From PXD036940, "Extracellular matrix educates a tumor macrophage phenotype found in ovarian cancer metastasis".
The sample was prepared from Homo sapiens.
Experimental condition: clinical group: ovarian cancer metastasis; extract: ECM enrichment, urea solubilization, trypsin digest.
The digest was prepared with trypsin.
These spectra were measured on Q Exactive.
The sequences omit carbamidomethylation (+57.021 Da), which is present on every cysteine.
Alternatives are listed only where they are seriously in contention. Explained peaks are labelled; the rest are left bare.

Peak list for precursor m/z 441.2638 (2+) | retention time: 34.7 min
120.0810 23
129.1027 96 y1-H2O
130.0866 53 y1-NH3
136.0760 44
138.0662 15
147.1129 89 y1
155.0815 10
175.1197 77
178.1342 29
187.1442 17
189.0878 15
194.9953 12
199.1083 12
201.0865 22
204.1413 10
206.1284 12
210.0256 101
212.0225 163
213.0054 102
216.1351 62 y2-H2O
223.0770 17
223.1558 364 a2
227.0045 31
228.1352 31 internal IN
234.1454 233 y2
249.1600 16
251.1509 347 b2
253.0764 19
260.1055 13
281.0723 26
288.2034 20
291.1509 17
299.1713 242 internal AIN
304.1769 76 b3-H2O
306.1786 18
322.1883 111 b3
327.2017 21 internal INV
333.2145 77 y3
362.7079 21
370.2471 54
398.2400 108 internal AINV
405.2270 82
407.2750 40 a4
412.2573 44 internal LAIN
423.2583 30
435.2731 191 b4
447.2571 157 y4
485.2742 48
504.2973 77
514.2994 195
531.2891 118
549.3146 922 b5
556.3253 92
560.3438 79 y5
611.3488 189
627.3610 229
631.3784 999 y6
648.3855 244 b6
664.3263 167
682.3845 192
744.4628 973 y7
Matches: {"HLAINVSK": "confident"}
Modified residues: none
Monoisotopic mass: 880.5131 Da
Error: -0.0 ppm
Intensity explained: 70%
Cleavages seen: 7 of 7
Neutral mass: 880.513 Da
Residues whose order the peaks leave open: none